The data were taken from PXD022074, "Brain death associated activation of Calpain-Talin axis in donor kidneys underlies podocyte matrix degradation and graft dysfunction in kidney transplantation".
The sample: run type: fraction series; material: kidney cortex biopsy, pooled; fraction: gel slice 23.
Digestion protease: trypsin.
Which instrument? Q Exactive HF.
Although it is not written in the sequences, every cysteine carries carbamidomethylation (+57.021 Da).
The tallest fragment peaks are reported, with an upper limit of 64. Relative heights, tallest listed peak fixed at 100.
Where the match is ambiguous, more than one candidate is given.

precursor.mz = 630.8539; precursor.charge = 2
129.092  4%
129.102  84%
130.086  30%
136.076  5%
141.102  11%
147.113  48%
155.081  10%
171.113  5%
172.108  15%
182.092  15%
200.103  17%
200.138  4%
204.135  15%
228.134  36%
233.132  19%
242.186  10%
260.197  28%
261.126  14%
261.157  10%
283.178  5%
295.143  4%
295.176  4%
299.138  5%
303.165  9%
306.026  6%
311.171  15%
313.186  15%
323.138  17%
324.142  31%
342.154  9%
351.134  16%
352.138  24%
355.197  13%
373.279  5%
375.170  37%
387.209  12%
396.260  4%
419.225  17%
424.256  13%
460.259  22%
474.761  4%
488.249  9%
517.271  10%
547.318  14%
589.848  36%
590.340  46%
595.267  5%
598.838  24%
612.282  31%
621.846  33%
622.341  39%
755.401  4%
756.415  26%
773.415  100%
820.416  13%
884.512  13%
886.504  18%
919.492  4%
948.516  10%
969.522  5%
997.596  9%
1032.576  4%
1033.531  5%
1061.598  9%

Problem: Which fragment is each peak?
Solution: y1 +K = 147.113; y2 +L = 260.197; y3 +I = 373.279; y7 = 820.416; y8 +K = 948.516; y8++ = 474.761; y9 +L = 1061.598; b2 +QA = 200.103; b3 +L = 313.186; y1-H2O = 129.102; y1-NH3 = 130.086; y2-H2O = 242.186; y8-CH4SO = 884.512; y9-CH4SO = 997.596; b2-H2O = 182.092; b3-H2O = 295.176; b4-NH3 = 424.256; a2 = 172.108; parent-H2O++ = 621.846; parent-NH3++ = 622.341

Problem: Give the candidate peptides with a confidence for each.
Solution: QALKNM(+15.99)GEILK
Confidence in the match: 99%
Next best: none

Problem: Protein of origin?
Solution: 2-iminobutanoate/2-iminopropanoate deaminase (RIDA, P52758), residues 57 to 67.